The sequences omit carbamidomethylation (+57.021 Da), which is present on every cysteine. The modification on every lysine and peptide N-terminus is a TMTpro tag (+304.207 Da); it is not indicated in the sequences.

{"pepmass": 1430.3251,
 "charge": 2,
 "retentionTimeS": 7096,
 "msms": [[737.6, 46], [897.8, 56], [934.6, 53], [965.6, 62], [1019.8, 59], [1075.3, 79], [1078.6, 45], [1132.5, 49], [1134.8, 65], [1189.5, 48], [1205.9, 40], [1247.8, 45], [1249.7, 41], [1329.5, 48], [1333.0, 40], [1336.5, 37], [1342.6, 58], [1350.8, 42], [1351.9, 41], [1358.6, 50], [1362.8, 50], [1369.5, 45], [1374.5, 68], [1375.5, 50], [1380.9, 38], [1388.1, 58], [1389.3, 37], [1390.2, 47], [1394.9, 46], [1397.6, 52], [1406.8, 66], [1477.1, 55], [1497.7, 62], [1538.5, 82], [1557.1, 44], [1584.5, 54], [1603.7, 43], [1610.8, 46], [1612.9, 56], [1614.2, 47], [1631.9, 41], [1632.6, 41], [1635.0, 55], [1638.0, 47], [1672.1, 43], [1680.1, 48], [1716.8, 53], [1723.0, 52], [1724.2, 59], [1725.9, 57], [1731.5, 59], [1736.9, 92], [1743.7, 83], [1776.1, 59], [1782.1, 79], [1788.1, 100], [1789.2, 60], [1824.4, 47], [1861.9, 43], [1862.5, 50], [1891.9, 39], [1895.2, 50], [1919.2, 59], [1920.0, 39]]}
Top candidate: VIAVYDLGGGTFDISILEIQK
Estimated confidence: very likely, 90%
Also possible: n/a
Precursor error: +2.3 ppm | Observed mass: 2858.636 Da
Peak labels:
1782.1,y14
1134.8,y7
965.6,b6
1725.9,b14
1612.9,b13
934.6,y5
1362.8,y9
1895.2,y15
1610.8,y11
1247.8,y8
1078.6,b7
1350.8,b11
1249.7,b10
1351.9,b11 M+1

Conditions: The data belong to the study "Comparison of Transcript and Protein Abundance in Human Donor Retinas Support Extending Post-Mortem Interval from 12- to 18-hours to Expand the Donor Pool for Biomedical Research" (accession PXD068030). Sample: Homo sapiens. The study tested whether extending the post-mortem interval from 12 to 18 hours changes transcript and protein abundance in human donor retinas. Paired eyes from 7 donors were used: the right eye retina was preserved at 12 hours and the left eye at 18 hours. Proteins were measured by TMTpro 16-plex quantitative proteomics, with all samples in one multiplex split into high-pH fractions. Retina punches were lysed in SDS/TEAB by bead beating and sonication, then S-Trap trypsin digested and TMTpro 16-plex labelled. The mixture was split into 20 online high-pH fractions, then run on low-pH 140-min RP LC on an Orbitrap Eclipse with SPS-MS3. The sample: material: retina (macular punch inferior to fovea); mixed in multiplex: post-mortem interval 12 h and 18 h, 7 donors; fraction: high pH fraction 33% acetonitrile. Digestion was done with trypsin. The peptide ions were fragmented by CID; the mass spectrometer was Orbitrap Eclipse. Fragment m/z values are accurate only to about 0.5.